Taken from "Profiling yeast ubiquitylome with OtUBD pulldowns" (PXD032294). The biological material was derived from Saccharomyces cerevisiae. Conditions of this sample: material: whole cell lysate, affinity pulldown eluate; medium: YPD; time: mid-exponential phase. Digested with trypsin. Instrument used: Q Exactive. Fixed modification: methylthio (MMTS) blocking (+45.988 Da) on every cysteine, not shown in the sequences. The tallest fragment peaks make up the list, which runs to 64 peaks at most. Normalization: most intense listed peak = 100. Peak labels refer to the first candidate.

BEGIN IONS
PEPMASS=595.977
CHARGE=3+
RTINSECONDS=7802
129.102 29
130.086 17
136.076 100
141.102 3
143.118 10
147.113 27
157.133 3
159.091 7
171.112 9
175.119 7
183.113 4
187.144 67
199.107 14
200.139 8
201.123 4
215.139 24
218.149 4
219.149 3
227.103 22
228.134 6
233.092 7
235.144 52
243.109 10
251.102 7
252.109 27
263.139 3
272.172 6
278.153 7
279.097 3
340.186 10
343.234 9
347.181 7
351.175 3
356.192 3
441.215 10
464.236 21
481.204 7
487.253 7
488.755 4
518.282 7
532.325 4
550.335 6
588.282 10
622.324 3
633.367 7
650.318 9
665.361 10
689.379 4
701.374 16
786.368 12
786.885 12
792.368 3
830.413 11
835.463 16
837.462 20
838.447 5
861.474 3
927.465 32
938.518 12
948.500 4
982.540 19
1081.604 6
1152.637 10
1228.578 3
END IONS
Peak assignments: 147.113 = y1; 550.335 = y4; 665.361 = y5; 835.463 = y7; 982.540 = y8; 1081.604 = y9; 1152.637 = y10; 633.367 = y11^2; 279.097 = b2; 129.102 = y1-H2O; 130.086 = y1-NH3; 532.325 = y4-H2O; 251.102 = a2; 356.192 = int(NQI); 136.076 = Y immonium
ID: YDNQIAVFGLDFQKK
Est. probability: 99%
Formula: C83H124N20O24; Calculated monoisotopic mass: 1784.9097 Da; Matched intensity: 32%; Bond coverage: 9 of 14; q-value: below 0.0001; Source protein: Ubiquitin-activating enzyme E1 1 (UBA1, P22515); Observed mass: 1784.909 Da; Residues whose order the peaks leave open: Y1-D2, N3-Q4, G9-L10, F12-K14